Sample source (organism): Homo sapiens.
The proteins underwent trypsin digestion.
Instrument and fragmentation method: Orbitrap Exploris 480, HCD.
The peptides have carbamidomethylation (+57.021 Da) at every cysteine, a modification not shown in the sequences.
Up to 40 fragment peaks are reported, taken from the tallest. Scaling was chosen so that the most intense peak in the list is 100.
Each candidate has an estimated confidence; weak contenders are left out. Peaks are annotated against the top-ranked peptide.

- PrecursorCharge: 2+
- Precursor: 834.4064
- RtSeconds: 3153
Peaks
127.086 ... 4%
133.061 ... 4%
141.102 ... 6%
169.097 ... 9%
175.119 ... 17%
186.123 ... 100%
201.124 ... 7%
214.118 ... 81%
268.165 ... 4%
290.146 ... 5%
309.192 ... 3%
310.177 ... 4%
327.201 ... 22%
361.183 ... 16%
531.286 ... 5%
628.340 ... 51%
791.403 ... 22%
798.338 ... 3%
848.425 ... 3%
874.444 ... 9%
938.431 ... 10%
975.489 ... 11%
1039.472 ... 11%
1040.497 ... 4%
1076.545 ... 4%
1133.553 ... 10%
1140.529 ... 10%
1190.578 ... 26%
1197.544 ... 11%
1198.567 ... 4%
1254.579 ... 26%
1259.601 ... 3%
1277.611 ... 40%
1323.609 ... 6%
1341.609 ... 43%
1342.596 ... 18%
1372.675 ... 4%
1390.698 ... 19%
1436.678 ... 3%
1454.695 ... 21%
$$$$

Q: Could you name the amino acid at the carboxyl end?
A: The residue is arginine (R).

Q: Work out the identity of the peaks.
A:
175.12: y1 +R
290.15: y2 +D
361.18: y3 +A
531.29: y5 +GI
628.34: y6 +P
791.40: y7 +Y
938.43: y8 +M[+15.9949]
1039.47: y9 +T
1140.53: y10 +T
1197.54: y11 +G
1254.58: y12 +G
1341.61: y13 +S
1454.70: y14 +L
214.12: b2 +NV
327.20: b3 +L
874.44: y8-64
975.49: y9-64
1133.55: y11-64
1190.58: y12-64
1277.61: y13-64
1323.61: y13-18
1390.70: y14-64
1436.68: y14-18
309.19: b3-18
310.18: b3-17
186.12: a2
201.12: internal LS
268.17: internal PGI

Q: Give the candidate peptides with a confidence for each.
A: NVLSGGTTM[+15.9949]YPGIADR [99%]

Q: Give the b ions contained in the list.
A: b2 and b3.